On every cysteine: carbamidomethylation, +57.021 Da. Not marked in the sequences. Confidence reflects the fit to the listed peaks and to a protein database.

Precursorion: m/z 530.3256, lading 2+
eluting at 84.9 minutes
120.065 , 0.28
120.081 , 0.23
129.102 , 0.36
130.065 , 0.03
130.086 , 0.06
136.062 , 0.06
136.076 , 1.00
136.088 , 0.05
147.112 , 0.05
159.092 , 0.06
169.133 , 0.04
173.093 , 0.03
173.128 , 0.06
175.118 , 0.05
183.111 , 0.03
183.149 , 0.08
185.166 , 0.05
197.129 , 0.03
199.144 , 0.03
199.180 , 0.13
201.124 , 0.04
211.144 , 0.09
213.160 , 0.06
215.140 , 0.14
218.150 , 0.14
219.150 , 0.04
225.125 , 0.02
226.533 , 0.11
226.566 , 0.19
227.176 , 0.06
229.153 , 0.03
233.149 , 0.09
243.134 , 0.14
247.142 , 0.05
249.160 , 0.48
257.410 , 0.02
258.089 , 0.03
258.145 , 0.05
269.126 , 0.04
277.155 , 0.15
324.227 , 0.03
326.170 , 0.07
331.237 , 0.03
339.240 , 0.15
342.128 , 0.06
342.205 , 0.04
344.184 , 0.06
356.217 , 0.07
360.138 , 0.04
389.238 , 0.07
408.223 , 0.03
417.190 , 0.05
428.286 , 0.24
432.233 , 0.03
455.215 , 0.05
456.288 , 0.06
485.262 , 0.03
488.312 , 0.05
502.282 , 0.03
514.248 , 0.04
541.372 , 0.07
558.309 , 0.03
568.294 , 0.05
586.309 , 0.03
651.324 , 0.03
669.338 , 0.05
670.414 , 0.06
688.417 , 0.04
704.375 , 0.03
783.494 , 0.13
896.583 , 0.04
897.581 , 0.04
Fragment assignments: Imm-Y at 136.076; y2-17 at 201.124; y2 at 218.150; a2 at 249.160; b2 at 277.155; internal-LPL at 324.227; y3 at 331.237; internal-PLK at 339.240; internal-LLE at 356.217; y4 at 428.286; y5 at 541.372; y6 at 670.414; y7 at 783.494; y8 at 896.583; y8 isotope at 897.581
Candidates:
* YLLELPLKA, 99%
Modified residues: none | Formula: C52H86N10O13 | Mass error: -0.9 ppm | Intensity explained: 41% | Protein's organism: Fervidobacterium pennivorans

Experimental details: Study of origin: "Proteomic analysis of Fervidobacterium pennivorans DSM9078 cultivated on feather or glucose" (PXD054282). Material from Fervidobacterium pennivorans DSM 9078 was analysed. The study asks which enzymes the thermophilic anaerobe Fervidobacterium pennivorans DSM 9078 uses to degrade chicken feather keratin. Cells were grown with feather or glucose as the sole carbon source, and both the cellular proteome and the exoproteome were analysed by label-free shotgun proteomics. Sample details: strain: DSM 9078; genome: CP003260. The peptides result from digestion with trypsin. Instrument of acquisition: Orbitrap Exploris 480.